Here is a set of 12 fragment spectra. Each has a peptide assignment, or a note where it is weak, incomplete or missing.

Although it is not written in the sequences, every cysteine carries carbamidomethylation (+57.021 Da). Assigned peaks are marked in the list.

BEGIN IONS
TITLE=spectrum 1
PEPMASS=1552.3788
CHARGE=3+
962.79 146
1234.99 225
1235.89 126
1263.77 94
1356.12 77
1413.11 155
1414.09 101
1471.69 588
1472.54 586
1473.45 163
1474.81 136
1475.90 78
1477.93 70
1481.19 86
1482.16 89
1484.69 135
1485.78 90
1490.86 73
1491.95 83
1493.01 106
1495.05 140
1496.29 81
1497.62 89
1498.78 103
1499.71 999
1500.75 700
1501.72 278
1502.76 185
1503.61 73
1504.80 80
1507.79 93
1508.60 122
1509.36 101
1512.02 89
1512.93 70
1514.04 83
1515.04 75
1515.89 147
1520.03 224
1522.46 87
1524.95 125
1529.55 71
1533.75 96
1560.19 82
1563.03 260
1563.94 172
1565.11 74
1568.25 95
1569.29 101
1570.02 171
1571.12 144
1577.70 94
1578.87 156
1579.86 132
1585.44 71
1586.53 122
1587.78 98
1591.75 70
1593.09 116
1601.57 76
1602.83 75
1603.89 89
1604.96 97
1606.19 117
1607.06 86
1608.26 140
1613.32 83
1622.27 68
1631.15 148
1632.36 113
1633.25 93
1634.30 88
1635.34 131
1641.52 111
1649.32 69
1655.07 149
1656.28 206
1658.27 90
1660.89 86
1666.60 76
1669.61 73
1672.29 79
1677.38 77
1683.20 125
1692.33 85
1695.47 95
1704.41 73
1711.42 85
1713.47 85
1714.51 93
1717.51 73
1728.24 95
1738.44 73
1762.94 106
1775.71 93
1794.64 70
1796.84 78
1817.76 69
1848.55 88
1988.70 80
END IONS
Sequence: unassigned

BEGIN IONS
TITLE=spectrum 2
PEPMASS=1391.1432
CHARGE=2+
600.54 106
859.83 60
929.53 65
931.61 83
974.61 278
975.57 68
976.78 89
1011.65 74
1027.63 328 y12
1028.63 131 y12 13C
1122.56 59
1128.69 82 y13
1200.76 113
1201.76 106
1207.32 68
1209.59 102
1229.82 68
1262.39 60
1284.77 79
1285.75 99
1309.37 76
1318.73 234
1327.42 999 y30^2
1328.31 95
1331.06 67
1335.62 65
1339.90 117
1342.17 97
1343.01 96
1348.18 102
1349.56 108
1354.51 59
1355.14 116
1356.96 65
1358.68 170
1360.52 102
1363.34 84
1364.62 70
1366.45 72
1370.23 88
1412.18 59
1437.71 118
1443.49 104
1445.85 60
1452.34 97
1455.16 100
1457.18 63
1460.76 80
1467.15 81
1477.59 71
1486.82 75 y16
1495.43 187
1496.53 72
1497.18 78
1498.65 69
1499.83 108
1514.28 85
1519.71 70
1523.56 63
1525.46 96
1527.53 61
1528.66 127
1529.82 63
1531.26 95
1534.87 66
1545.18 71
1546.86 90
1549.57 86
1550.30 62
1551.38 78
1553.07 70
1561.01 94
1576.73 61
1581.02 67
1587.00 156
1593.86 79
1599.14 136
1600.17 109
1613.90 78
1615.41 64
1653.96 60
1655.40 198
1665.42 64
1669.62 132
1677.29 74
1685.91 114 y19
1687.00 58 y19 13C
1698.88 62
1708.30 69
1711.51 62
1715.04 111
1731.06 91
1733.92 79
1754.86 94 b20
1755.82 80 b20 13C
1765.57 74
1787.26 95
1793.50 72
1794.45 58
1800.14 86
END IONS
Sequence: GAPGSNASTPAANGAAEQTTPAAAGPSSANGK, 0.30

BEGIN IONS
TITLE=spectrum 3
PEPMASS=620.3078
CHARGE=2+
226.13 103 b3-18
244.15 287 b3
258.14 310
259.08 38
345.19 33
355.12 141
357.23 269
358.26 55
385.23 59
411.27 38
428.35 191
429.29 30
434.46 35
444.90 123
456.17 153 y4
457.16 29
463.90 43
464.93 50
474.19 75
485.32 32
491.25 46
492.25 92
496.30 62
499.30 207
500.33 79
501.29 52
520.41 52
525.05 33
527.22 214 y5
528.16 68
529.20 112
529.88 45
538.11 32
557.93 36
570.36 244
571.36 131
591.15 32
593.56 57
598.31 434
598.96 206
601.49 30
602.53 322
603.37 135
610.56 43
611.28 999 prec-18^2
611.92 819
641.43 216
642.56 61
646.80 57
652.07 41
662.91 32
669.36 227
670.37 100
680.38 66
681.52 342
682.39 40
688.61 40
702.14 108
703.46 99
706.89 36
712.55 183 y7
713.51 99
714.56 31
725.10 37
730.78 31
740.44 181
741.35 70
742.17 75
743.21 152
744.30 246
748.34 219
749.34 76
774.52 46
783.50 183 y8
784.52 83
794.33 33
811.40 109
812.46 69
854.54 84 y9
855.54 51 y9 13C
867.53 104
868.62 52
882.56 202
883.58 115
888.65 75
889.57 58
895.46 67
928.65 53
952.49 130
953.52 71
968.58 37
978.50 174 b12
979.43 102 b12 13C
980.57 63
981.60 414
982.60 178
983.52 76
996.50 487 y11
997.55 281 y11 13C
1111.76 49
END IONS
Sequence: ATAAAAAQGAHGSR, 0.45

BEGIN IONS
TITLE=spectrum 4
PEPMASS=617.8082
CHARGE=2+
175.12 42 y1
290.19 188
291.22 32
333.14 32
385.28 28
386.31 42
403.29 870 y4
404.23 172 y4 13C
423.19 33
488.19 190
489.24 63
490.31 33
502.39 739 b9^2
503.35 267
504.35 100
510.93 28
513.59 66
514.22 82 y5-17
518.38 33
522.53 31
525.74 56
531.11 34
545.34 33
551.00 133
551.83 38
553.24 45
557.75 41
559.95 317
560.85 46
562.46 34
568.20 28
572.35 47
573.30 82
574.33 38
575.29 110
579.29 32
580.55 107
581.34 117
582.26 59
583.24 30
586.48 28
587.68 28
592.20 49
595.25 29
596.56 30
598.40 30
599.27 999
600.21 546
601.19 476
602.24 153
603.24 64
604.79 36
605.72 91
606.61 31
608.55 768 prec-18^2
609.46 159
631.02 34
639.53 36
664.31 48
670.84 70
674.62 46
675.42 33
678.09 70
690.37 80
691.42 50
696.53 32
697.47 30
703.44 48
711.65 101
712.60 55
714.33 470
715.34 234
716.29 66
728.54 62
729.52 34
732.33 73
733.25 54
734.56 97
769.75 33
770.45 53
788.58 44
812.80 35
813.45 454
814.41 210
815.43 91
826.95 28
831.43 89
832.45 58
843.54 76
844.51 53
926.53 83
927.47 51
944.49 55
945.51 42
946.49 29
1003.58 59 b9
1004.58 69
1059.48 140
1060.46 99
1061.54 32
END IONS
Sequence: (ac)-SFQDLAKNGGR, 0.80

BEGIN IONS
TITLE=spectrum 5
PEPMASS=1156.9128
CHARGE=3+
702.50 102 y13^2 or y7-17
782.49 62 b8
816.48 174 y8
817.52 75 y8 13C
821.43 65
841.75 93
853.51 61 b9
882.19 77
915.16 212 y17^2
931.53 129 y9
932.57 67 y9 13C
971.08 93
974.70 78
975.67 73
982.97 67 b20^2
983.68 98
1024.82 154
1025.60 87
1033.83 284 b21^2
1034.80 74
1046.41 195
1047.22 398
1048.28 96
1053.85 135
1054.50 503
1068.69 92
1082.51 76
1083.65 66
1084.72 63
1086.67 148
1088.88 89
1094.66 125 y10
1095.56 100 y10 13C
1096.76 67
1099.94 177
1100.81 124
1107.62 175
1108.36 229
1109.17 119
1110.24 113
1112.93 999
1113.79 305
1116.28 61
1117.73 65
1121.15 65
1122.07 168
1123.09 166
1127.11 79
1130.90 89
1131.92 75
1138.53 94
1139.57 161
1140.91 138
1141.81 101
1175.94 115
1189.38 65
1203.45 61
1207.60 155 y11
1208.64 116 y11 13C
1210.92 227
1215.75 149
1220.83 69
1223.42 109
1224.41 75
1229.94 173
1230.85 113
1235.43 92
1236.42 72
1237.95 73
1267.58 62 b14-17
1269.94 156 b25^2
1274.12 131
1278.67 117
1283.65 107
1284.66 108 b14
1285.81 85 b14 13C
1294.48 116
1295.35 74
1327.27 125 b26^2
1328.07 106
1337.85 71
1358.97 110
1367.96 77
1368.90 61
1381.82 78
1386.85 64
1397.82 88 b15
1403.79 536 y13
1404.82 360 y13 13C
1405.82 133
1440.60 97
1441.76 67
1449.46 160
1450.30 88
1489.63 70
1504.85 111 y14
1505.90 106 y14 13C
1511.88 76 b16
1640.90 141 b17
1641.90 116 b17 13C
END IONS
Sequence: RGLLGDAVAGGDAMLNEPNLTPVLYDPLASEGSR, 0.90
Modifications: none; Explained intensity: 29%

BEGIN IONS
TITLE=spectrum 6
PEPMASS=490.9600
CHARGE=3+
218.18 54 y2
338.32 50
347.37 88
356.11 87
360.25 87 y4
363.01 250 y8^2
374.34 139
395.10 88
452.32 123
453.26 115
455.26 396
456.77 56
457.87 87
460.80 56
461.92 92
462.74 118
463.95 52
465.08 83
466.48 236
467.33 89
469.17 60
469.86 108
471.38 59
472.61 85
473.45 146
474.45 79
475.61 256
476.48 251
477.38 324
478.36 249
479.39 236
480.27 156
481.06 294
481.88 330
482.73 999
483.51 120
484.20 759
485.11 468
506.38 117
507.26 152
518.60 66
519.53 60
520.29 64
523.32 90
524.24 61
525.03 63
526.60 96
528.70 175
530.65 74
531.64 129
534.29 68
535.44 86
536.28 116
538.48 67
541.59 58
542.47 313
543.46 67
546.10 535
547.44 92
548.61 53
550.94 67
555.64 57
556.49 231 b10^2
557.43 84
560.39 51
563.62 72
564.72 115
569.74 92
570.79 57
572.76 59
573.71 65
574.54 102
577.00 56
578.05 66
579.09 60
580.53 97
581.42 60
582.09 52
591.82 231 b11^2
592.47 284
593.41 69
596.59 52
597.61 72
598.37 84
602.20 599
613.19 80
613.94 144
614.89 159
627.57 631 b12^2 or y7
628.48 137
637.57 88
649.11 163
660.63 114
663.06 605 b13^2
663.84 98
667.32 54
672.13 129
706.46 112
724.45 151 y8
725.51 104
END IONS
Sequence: RRPSHLPPAVAAAK, 0.50

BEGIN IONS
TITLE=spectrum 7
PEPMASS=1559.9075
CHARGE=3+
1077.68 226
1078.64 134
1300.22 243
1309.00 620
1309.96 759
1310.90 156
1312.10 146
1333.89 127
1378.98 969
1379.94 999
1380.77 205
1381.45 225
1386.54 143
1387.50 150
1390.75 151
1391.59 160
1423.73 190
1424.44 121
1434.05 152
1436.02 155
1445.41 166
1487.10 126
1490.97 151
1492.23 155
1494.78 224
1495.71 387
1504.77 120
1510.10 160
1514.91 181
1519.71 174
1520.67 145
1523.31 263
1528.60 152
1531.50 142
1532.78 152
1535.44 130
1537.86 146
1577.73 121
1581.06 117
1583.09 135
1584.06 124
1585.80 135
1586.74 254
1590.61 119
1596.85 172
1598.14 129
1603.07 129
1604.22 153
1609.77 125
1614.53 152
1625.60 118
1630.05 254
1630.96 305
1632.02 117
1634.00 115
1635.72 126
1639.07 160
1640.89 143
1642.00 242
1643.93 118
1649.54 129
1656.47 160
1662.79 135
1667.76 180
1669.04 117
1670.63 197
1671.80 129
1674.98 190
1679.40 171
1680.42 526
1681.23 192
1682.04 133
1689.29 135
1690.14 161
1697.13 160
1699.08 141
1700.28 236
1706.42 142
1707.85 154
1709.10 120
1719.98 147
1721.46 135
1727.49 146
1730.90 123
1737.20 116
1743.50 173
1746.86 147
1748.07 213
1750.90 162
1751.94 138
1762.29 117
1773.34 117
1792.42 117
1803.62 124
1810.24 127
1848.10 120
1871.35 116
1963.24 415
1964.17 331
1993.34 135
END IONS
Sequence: unidentified

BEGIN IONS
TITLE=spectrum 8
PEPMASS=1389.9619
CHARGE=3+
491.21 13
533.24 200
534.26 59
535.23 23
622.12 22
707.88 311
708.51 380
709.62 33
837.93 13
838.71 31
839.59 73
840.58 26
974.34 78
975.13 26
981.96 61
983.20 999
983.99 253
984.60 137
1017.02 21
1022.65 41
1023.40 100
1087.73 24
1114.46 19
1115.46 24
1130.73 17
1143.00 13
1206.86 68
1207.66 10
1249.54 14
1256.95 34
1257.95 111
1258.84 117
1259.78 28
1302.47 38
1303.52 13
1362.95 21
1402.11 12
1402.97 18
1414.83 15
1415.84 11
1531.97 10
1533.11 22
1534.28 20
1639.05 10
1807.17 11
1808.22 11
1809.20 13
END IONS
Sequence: no peptide assigned

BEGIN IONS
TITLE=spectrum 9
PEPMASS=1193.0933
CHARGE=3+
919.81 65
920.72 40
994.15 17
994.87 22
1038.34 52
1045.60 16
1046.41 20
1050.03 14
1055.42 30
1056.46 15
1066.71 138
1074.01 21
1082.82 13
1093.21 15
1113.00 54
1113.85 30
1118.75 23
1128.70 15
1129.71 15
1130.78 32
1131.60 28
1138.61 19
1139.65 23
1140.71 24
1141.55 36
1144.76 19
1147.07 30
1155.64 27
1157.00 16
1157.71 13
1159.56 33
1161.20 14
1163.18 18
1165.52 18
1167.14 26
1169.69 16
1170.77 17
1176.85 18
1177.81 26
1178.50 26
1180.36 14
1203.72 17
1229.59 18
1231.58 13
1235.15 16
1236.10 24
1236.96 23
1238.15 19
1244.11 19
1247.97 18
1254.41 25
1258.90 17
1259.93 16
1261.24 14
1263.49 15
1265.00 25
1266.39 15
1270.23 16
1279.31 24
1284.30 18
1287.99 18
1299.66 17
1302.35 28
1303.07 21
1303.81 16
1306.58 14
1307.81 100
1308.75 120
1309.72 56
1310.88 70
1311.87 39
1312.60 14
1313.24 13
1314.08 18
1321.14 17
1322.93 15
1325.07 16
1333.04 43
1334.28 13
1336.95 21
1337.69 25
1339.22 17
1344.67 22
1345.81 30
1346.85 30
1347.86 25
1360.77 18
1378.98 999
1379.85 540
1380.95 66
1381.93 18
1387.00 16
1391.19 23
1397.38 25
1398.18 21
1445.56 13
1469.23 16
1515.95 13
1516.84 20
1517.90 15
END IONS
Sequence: unassigned

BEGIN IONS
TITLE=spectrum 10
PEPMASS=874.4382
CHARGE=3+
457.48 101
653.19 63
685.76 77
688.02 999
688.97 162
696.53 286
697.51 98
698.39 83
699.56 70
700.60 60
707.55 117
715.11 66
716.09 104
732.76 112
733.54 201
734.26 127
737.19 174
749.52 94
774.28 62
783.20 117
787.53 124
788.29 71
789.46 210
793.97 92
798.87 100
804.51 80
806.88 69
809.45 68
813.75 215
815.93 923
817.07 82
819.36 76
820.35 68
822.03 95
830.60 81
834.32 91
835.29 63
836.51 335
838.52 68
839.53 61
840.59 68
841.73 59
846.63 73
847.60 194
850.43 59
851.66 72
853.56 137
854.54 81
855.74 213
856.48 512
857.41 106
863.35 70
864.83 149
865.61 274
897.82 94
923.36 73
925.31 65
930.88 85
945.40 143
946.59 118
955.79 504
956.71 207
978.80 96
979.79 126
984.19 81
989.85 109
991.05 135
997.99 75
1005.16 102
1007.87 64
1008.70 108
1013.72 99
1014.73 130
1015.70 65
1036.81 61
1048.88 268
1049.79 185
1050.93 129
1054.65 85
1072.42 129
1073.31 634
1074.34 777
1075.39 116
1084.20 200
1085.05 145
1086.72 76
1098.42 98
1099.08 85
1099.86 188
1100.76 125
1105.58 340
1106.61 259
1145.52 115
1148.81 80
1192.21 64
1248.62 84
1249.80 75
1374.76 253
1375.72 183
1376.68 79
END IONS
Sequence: unassigned

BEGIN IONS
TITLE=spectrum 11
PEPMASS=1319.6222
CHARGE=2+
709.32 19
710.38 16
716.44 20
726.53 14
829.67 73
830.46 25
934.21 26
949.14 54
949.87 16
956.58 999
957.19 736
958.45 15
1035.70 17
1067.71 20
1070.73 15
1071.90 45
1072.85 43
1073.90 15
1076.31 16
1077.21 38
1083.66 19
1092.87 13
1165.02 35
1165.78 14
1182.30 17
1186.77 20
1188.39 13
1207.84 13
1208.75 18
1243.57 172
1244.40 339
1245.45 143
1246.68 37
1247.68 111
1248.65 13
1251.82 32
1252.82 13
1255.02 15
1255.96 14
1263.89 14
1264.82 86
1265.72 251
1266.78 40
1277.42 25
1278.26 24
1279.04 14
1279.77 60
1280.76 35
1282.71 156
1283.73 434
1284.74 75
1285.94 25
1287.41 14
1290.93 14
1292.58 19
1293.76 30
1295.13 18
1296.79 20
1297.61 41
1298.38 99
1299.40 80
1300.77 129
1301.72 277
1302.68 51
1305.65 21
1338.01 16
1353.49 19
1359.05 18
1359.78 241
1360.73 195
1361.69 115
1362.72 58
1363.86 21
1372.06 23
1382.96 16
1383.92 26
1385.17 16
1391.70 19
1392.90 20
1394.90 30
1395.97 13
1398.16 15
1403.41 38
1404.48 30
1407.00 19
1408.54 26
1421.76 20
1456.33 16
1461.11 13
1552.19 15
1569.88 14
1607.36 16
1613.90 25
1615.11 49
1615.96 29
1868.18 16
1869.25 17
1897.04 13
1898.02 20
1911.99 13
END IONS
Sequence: unassigned

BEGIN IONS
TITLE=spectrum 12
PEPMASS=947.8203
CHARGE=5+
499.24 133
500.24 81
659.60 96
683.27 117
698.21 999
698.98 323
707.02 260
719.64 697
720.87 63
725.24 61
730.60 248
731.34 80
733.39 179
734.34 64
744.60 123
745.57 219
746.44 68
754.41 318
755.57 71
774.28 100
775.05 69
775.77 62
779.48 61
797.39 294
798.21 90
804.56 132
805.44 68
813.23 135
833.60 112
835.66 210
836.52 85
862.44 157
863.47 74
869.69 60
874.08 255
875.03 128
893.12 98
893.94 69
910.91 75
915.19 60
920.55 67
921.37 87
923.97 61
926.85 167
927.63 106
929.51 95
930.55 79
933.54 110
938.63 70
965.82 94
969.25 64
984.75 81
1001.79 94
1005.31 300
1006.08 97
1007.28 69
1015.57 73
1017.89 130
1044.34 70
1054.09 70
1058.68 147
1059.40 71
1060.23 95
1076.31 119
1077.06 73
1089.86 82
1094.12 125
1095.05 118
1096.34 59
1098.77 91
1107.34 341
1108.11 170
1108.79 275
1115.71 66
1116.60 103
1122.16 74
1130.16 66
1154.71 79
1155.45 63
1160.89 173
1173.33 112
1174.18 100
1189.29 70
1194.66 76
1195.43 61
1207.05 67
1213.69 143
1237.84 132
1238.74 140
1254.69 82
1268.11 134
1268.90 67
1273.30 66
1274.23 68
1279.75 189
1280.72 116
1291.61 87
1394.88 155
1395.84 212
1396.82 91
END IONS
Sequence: no reliable match

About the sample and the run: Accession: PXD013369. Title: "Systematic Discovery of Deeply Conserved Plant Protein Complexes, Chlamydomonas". The biological source of the sample is Chlamydomonas reinhardtii. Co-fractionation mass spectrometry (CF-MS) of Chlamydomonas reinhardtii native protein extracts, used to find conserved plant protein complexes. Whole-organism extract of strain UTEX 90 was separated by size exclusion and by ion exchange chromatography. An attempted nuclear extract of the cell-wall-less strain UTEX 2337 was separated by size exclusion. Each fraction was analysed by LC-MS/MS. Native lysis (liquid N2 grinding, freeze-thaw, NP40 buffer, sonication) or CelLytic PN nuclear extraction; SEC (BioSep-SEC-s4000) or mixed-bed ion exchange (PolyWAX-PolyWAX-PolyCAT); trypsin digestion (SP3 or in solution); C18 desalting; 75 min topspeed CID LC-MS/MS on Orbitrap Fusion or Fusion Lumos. Sample details: run type: fraction series; strain: UTEX 2337 (cell wall-less); material: whole cells; extract: nuclear extract (CelLytic PN kit); method: size exclusion fractionation (BioSep-SEC-s4000), Orbitrap Fusion; fraction: 34. Proteins were digested with trypsin. Low-resolution MS/MS; allow 0.5 m/z on fragment masses.